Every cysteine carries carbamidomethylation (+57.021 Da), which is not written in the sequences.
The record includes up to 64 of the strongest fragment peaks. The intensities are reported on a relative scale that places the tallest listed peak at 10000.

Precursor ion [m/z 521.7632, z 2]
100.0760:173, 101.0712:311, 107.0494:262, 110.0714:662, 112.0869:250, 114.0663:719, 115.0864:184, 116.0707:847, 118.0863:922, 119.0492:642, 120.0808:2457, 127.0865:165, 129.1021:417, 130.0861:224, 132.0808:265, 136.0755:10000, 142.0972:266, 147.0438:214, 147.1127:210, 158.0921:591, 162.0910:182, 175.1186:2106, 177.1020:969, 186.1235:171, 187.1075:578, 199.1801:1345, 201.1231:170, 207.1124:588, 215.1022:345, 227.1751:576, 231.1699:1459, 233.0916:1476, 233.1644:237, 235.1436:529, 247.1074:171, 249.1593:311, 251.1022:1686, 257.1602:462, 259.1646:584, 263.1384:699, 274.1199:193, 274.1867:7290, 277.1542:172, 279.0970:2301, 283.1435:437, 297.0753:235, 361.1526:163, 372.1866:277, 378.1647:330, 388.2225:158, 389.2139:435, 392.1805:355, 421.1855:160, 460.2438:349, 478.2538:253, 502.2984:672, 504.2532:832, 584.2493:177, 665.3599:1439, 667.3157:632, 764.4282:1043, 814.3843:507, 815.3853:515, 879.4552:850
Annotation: 175.1186 y1; 274.1867 y2; 389.2139 y3; 502.2984 y4; 665.3599 y5; 764.4282 y6; 879.4552 y7; 279.0970 b2; 378.1647 b3; 158.0921 y1-NH3; 257.1602 y2-NH3; 372.1866 y3-NH3; 251.1022 a2; 187.1075 int. DV-CO; 215.1022 int. DV; 235.1436 int. VY-CO; 249.1593 int. YL-CO; 263.1384 int. VY; 277.1542 int. YL; 392.1805 int. YLD; 112.0869 immonium R-NH3; 136.0755 immonium Y
Plausible peptides:
1) YDVYLDVR | 99%
Modified residues: none; Chemical formula: C48H71N11O15; Monoisotopic mass: 1041.5131 Da; Share of listed intensity explained: 60%; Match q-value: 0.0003; From protein: Deoxyribonuclease-1 (Dnase1, P21704); Residues: 170-177; Species: Rattus norvegicus; Cleavage: one end was not made by the enzyme

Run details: The sample analysed here came from Rattus norvegicus. The study defines the protein composition of scent marks deposited by female rats and compares it with voided urine and clitoral gland extracts to identify the tissue origin of scent proteins. Samples come from Brown Norway and Wistar Han laboratory females and from wild-caught females, and were analysed by label-free quantitative proteomics. Sample conditions: method: nanoLC-MS/MS, data-dependent acquisition, label-free. Cleaved with trypsin.